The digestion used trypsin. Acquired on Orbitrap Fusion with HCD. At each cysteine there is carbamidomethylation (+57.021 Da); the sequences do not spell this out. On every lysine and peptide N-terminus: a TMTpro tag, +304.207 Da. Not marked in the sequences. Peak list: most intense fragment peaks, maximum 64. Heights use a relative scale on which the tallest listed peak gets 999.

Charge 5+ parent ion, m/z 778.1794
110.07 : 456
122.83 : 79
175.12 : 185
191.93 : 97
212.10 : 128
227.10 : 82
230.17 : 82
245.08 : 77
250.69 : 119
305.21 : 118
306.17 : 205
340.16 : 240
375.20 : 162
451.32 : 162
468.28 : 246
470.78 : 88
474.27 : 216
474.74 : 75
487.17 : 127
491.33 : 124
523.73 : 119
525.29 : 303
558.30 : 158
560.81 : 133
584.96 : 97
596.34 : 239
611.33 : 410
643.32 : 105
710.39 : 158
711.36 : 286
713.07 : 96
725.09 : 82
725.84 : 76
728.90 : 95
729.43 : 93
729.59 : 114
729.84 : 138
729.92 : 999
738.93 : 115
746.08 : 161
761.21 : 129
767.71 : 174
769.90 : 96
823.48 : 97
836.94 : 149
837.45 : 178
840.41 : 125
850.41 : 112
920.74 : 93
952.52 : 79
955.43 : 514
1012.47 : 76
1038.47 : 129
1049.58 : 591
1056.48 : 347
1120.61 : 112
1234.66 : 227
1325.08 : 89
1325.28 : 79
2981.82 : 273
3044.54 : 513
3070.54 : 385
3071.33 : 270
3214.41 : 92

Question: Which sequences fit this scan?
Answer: YQDEDTPPLEHS[+79.9663]PAHLPNQVNAPELVHVAER
Match probability: 0.95

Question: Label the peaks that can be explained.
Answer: Imm-H at 110.07; y1 at 175.12; internal PN at 212.10; internal PE at 227.10; internal DE at 245.08; cleaved tag at 305.21; y5++ at 306.17; internal PNQ at 340.16; y3 at 375.20; b1 at 468.28; y4 at 474.27; y9++ at 525.29; y15+++ at 558.30; y10++ at 560.81; b2 at 596.34; y5 at 611.33; y6 at 710.39; b3 at 711.36; y7 at 823.48; y15++ at 836.94; y15++ 13C at 837.45; b4 at 840.41; y8 at 952.52; b5 at 955.43; b6-H2O at 1038.47; y9 at 1049.58; b6 at 1056.48; y10 at 1120.61; y11 at 1234.66

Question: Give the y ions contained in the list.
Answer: y1, y3, y4, y5, y6, y7, y8, y9, y10, y11 and y15.

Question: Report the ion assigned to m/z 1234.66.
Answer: Peak at m/z 1234.66, assigned y11: the last 11 residues (NAPELVHVAER), charge 1+.

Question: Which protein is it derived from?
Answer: Discs large MAGUK scaffold protein 4 (Dlg4, E9Q3Z8), residues 14 to 44.

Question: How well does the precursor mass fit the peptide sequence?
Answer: The error is -1.1 ppm relative to the theoretical m/z of 778.1802.